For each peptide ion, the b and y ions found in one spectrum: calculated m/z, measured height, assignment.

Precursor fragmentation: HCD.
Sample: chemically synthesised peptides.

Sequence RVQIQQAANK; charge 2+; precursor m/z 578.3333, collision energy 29
147.113 332 y1
256.177 26 b2
261.156 541 y2
313.193 138 b5(2+)
332.193 241 y3
377.222 372 b6(2+)
384.235 131 b3
403.230 151 y4
412.741 328 b7(2+)
448.259 40 b8(2+)
497.319 227 b4
531.289 85 y5
625.378 351 b5
659.347 29 y6
753.437 408 b6
772.431 34 y7
824.474 523 b7
895.511 999 b8
1009.554 495 b9

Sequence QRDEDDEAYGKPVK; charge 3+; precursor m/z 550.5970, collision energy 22
147.113 385 y1
264.679 50 y5(2+)
285.167 34 b2
343.234 264 y3
346.211 845 y6(2+)
380.149 206 b6(2+)
381.729 782 y7(2+)
400.194 32 b3
444.670 999 b7(2+)
446.250 549 y8(2+)
471.329 86 y4
480.189 859 b8(2+)
503.764 385 y9(2+)
528.350 968 y5
561.277 68 y10(2+)
590.231 61 b10(2+)
625.799 49 y11(2+)
644.263 251 b5
654.279 86 b11(2+)
683.312 54 y12(2+)
691.414 997 y6
752.339 652 b13(2+)
759.290 519 b6
762.451 359 y7
888.333 463 b7
959.370 546 b8
1122.433 78 b9

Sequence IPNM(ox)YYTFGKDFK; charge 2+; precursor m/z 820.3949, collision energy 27
147.113 46 y1
211.144 52 b2
294.181 295 y2
325.187 32 b3
409.208 81 y3
472.222 49 b4
537.303 20 y4
594.325 59 y5
635.286 36 b5
658.305 21 y10(2+)
673.808 48 b11(2+)
715.326 127 y11(2+)
741.393 57 y6
747.342 45 b12(2+)
763.853 999 y12(2+)
798.349 27 b6
842.441 96 y7
899.397 15 b7
1005.504 109 y8
1046.465 10 b8
1103.487 7 b9
1168.567 90 y9
1231.582 18 b10
1315.603 33 y10
1346.609 84 b11
1429.646 79 y11
1493.677 7 b12
1526.698 11 y12

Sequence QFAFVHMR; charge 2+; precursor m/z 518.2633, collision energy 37
175.119 999 y1
276.134 58 b2
306.159 177 y2
345.181 51 y5(2+)
443.218 385 y3
542.287 413 y4
689.355 410 y5
760.392 715 y6
907.461 186 y7

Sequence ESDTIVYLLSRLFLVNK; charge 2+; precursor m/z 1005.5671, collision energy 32
147.113 230 y1
217.082 127 b2
261.156 999 y2
332.109 123 b3
360.224 405 y3
433.157 519 b4
473.308 286 y4
545.343 11 y9(2+)
546.241 317 b5
601.885 8 y10(2+)
620.377 122 y5
645.309 168 b6
683.416 70 y11(2+)
695.882 21 b12(2+)
732.951 92 y12(2+)
733.461 139 y6
769.417 35 b13(2+)
789.492 39 y13(2+)
808.372 78 b7
825.959 15 b14(2+)
840.016 85 y14(2+)
875.493 16 b15(2+)
889.562 90 y7
897.530 25 y15(2+)
921.456 53 b8
941.046 22 y16(2+)
976.594 349 y8
1034.540 27 b9
1089.678 393 y9
1202.762 377 y10
1277.674 86 b11
1365.825 731 y11
1390.758 103 b12
1464.894 551 y12
1537.826 174 b13
1577.978 72 y13
1650.910 181 b14
1679.025 17 y14
1749.979 149 b15
1794.052 8 y15
1864.021 33 b16

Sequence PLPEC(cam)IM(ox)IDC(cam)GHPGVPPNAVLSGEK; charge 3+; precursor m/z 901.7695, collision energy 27
147.113 29 y1
211.144 242 b2
333.177 21 y3
420.209 35 y4
437.239 26 b4
506.277 223 y10(2+)
533.293 25 y5
632.848 175 y13(2+)
720.309 77 b12(2+)
809.904 157 y16(2+)
846.881 102 b15(2+)
857.390 25 b7
923.959 115 y18(2+)
997.477 156 y19(2+)
1011.547 610 y10
1054.019 127 y20(2+)
1134.035 311 y21(2+)
1198.556 117 y22(2+)
1247.082 999 y23(2+)
1264.690 370 y13
1439.612 23 b12